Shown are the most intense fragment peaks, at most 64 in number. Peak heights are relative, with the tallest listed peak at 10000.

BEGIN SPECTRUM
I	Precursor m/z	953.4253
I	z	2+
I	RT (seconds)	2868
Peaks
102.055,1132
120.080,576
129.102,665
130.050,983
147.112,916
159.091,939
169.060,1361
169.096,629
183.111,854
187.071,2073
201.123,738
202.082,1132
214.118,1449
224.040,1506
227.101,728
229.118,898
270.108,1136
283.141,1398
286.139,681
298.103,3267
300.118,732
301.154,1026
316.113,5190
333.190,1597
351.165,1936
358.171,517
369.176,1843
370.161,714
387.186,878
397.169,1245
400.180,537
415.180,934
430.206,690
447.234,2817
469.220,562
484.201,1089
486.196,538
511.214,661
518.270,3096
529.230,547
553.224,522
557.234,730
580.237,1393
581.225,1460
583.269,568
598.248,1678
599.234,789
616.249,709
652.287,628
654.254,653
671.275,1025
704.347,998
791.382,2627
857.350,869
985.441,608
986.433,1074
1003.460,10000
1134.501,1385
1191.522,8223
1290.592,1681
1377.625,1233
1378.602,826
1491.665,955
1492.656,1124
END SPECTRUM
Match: EGEVNSVGMPDSWANWK
How sure: 0.99
Other possibilities: n/a
Modified residues: none
Theoretical neutral mass: 1904.8363 Da
Mass error: -0.1 ppm
Backbone bonds with an ion: 14 of 16
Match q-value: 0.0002
Neutral mass: 1904.836 Da
Order taken from the database: E1-G2, P10-D11
Ion assignments:
102.06 a1
129.10 y1-H2O
147.11 y1
159.09 imm(W)
169.06 b2-H2O
187.07 b2
201.12 EV-CO internal
202.08 NS internal
214.12 VN internal
229.12 EV internal
286.14 GEV internal
298.10 b3-H2O
300.12 PDS internal
316.11 b3
333.19 y2
358.17 NSVG internal
387.19 a4
397.17 b4-H2O
400.18 GEVN internal
415.18 b4
430.21 y3-NH3
447.23 y3
486.20 PDSW internal
511.21 b5-H2O
518.27 y4
557.23 PDSWA internal
598.25 b6-H2O
599.23 b6-NH3
671.28 PDSWAN internal
704.35 y5
791.38 y6
986.43 y8-NH3
1003.46 y8
1134.50 y9
1191.52 y10
1290.59 y11
1377.63 y12
1491.67 y13
1492.66 y13 13C

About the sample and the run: Proteins were proteolysed with trypsin. Instrument for these spectra: Q Exactive HF.